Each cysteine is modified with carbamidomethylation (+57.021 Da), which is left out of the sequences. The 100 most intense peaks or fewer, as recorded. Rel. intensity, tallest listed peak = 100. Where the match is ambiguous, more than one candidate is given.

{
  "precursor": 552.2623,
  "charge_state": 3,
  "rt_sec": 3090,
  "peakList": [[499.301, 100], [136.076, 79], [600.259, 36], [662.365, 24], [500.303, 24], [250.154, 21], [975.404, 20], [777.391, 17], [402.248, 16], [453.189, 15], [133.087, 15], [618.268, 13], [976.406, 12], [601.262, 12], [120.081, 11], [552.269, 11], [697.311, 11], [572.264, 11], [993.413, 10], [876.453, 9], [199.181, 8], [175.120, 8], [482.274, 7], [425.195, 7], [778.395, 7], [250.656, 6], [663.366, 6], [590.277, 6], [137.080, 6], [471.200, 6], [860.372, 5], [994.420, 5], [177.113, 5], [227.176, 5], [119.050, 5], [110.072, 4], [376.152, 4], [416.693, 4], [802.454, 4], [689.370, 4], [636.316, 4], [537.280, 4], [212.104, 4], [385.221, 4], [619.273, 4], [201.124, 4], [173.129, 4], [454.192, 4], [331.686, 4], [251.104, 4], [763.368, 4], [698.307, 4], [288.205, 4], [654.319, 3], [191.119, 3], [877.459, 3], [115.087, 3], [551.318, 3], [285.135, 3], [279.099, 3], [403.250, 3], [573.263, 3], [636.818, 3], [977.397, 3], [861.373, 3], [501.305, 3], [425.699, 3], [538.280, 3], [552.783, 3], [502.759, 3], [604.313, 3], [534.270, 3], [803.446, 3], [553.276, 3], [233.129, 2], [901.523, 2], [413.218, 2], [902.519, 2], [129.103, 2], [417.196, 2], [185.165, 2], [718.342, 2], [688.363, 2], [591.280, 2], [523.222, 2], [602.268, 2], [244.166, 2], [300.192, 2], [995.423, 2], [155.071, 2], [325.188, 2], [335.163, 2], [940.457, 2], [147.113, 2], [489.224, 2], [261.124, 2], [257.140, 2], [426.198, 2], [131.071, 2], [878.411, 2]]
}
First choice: EGFHFPYDYPNLR, probability 0.99
Modifications: none | Theoretical neutral mass: 1653.7576 Da | Precursor error: +4.5 ppm | Share of listed intensity explained: 75% | From protein: Ectonucleoside triphosphate diphosphohydrolase 7 (ENTPD7, Q9NQZ7) | Residues: 489-501 | Order not shown by the fragments: G2-H4
Peak labels:
110.072: immonium H
120.081: immonium F
136.076: immonium Y
137.080: immonium Y isotope
175.120: y1
212.104: internal PN
233.129: internal PY-CO
250.154: y4++
250.656: y4++ isotope
251.104: internal YD-CO
257.140: internal FH-CO
261.124: internal PY
279.099: internal YD
285.135: internal FH
288.205: y2
325.188: internal PNL
331.686: y5++
376.152: internal PYD
385.221: y3-NH3
402.248: y3
403.250: y3 isotope
453.189: b4-H2O
454.192: b4-H2O isotope
471.200: b4
482.274: y4-NH3
489.224: internal GFHF
499.301: y4
500.303: y4 isotope
501.305: y4 2nd isotope
523.222: internal FPYD
590.277: a5
591.280: a5 isotope
600.259: b5-H2O
601.262: b5-H2O isotope
602.268: b5-H2O 2nd isotope
618.268: b5
619.273: b5 isotope
662.365: y5
663.366: y5 isotope
697.311: b6-H2O
763.368: y12++
777.391: y6
778.395: y6 isotope
860.372: b7-H2O
861.373: b7-H2O isotope
940.457: y7
975.404: b8-H2O
976.406: b8-H2O isotope
993.413: b8
994.420: b8 isotope
995.423: b8 2nd isotope

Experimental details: Origin (species): Homo sapiens. MS2 fragmentation method: HCD.